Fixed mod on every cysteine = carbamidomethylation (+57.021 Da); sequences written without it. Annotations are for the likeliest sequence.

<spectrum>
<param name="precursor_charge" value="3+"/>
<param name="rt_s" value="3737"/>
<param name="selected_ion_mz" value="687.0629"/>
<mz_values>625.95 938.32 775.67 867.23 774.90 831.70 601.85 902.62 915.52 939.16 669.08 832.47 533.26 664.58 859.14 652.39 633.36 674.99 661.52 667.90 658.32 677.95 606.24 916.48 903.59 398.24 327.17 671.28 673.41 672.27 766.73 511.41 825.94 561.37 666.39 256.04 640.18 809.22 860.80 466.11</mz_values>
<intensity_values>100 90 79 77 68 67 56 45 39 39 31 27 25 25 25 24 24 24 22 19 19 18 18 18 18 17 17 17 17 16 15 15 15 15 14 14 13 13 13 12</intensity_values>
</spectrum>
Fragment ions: y5 = 533.26, y6 +K = 661.52, y10++ = 561.37, y14++ = 774.90, y15++ +L = 831.70, y16++ +A = 867.23, y17++ +A = 902.62, b3 +ALA = 256.04, b4 +A = 327.17, b5 +A = 398.24, b6 +L = 511.41, b13++ = 671.28, y11++ or y18+++ = 625.95, y18++ or b10 = 938.32
Leading candidate: ALAAALGQIEKQFGKGAVMR (90%)
Monoisotopic mass: 2058.1408 Da
Mass error: +12.6 ppm
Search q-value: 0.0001
Neutral mass: 2058.167 Da
Residues whose order the peaks leave open: A1-A3, G7-E10, K11-F13, G16-R20

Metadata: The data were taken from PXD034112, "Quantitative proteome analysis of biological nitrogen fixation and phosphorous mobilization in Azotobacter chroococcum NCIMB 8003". The sample: organism: Azotobacter chroococcum; strain: NCIMB 8003; material: cells. Proteins were cut into peptides with trypsin. The measurements used Orbitrap Fusion as the mass spectrometer and CID for fragmentation. Expect fragment mass errors of up to 0.5 m/z.